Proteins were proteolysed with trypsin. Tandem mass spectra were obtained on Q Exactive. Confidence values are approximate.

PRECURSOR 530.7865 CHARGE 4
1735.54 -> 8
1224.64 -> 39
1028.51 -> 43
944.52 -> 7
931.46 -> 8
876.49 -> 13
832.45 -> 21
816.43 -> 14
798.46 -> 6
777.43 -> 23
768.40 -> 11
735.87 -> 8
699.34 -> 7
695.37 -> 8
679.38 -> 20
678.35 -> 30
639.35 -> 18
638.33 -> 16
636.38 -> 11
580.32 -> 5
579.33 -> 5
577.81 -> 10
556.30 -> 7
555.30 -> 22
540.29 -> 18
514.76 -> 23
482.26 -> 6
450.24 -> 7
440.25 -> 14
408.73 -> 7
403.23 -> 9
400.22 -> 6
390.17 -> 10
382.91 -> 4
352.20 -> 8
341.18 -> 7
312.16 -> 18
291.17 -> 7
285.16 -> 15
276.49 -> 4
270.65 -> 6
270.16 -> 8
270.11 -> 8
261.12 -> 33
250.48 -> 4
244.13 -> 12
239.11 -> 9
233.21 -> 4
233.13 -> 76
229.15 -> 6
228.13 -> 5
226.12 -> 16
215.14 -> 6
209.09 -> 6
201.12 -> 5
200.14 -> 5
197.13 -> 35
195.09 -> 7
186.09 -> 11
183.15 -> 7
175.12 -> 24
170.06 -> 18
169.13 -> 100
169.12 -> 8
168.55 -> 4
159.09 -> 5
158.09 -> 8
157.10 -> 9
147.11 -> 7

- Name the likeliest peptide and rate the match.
  PVPYPVDKPVPYEVHVER - 0.99

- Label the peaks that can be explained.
  - 175.12: y1
- 403.23: y3
- 540.29: y4
- 270.65: y4^2+
- 639.35: y5
- 931.46: y7
- 1028.51: y8
- 514.76: y8^2+
- 1224.64: y10
- 832.45: y14^2+
- 555.30: y14^3+
- 197.13: b2
- 768.40: b7
- 158.09: y1-NH3
- 169.13: a2
- 312.16: internal PVD
- 341.18: internal DKP
- 390.17: internal PYE
- 440.25: internal PVDK
- 636.38: internal PVDKPV

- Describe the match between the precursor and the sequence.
  The calculated m/z comes out at 530.7848, for an error of +3.1 ppm.

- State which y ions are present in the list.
  y1, y3, y4, y5, y7, y8, y10 and y14.